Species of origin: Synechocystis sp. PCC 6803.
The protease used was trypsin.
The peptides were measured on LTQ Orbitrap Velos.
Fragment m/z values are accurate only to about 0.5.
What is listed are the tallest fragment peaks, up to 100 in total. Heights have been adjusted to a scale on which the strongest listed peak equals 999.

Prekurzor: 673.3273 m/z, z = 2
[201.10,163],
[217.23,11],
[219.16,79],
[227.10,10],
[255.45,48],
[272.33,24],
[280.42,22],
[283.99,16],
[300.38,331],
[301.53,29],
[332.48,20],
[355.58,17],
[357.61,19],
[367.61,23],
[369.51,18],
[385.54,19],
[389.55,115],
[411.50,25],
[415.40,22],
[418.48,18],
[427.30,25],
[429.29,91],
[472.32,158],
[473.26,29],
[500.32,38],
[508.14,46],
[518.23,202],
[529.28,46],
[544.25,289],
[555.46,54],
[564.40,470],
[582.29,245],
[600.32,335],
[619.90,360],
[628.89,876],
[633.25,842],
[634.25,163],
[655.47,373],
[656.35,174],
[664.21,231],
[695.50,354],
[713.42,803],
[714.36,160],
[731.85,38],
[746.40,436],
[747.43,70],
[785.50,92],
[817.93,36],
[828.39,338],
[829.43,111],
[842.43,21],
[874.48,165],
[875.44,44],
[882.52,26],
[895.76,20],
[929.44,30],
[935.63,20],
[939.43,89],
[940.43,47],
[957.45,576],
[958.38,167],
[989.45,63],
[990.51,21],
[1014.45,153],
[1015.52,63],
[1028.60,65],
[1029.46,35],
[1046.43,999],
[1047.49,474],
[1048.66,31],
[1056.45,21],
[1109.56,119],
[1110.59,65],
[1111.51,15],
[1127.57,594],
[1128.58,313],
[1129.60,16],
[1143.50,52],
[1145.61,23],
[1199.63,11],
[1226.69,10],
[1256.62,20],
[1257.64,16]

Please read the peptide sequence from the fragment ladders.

In neutral form, the 2+ precursor at m/z 673.3273 has a mass of 1344.640 Da.

y ions in order from the C-terminus, measured from water plus a proton (19.018):
y2 219.16: +200.14 = a gap that may be A + E, or C + P, or L/I + S, or T + V (this step gives no order)
y 518.23: +299.07 = a gap that may be L/I + W (this step gives no order)
y 633.25: +115.02 = D
y 746.40: +113.15 = L/I
y 874.48: +128.08 = a gap that may be K/Q, or A + G (this step gives no order)
y 989.45: +114.97 = D
y 1046.43: +56.98 = G
y 1145.61: +99.18 = V
Last y ion to whole peptide (MH+): 200.04 = a gap that may be A + E, or C + P, or L/I + S, or T + V (this step gives no order)

With a proton (1.007) as the starting point, the b ladder from the N-terminus reads:
b2 201.10: +200.09 = a gap that may be A + E, or C + P, or L/I + S, or T + V (this step gives no order)
b3 300.38: +99.28 = V
b5 472.32: +171.94 = a gap that may be A + T, or D + G (this step gives no order)
b6 529.28: +56.96 = G
b7 600.32: +71.04 = A
b8 713.42: +113.10 = L/I
b9 828.39: +114.97 = D
b10 957.45: +129.06 = E
b11 1014.45: +57.00 = G
b12 1127.57: +113.12 = L/I
b13 1256.62: +129.05 = E
Mass difference, last b ion to MH+ minus H2O: 71.02 = A

From these steps alone: (200.09 Da)VGDGALDEGLEA. L stands for leucine or isoleucine, which have the same mass.

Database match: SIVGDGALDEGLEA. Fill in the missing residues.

200.09: SI, 200.116 by calculation
Peptide mass: 1344.641 Da (calculated).

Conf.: high
Annotation:
219.16	y2
518.23	y5
633.25	y6
746.40	y7
874.48	y9
989.45	y10
1046.43	y11
1145.61	y12
201.10	b2
300.38	b3
472.32	b5
529.28	b6
600.32	b7
713.42	b8
828.39	b9
957.45	b10
1014.45	b11
1127.57	b12
1256.62	b13
500.32	y5-H2O
1028.60	y11-H2O
582.29	b7-H2O
939.43	b10-H2O
1109.56	b12-H2O
272.33	a3
929.44	a10
664.21	precursor-H2O++
473.26	b5 isotope
634.25	y6 isotope
714.36	b8 isotope
747.43	y7 isotope
829.43	b9 isotope
875.44	y9 isotope
940.43	b10-H2O isotope
958.38	b10 isotope
990.51	y10 isotope
1015.52	b11 isotope
1029.46	y11-H2O isotope
1047.49	y11 isotope
1110.59	b12-H2O isotope
1128.58	b12 isotope
1257.64	b13 isotope